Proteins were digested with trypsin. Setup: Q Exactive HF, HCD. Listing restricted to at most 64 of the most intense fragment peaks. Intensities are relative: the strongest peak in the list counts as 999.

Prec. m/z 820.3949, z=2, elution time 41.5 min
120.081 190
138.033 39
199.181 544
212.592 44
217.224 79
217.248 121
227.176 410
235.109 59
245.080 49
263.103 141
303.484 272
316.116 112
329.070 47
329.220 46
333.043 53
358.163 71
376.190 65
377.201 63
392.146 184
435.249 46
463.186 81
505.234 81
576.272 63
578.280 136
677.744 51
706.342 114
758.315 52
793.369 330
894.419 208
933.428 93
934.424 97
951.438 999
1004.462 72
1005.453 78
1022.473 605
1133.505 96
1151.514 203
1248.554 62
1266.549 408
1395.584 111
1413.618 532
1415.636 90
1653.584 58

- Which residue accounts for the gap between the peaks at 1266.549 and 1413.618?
  The spacing comes out at 147.069. That corresponds to phenylalanine (F), residue mass 147.068.

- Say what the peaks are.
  {"377.201": "y_3 +TEK", "578.280": "y_5 +SN", "706.342": "y_6 +Q", "793.369": "y_7 +S", "894.419": "y_8 +T", "951.438": "y_9 +G", "1022.473": "y_10 +A", "1151.514": "y_11 +E", "1266.549": "y_12 +D", "1413.618": "y_13 +F", "227.176": "b_2 +LL", "933.428": "y_9-H2O", "934.424": "y_9-NH3", "1004.462": "y_10-H2O", "1005.453": "y_10-NH3", "1133.505": "y_11-H2O", "199.181": "a_2", "235.109": "FD-CO internal", "263.103": "FD internal", "316.116": "DEA internal", "376.190": "LFD internal", "392.146": "FDE internal", "463.186": "FDEA internal", "505.234": "LFDE internal", "120.081": "imm F"}

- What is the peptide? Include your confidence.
  LLFDEAGTSQSNTEK (prob. 0.99)

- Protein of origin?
  Endonuclease G inhibitor, isoform A (EndoGI, Q9V3V9), residues 73 to 87.

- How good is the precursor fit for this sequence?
  Theoretical m/z 820.3941; mass error +0.9 ppm.

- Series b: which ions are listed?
  b2.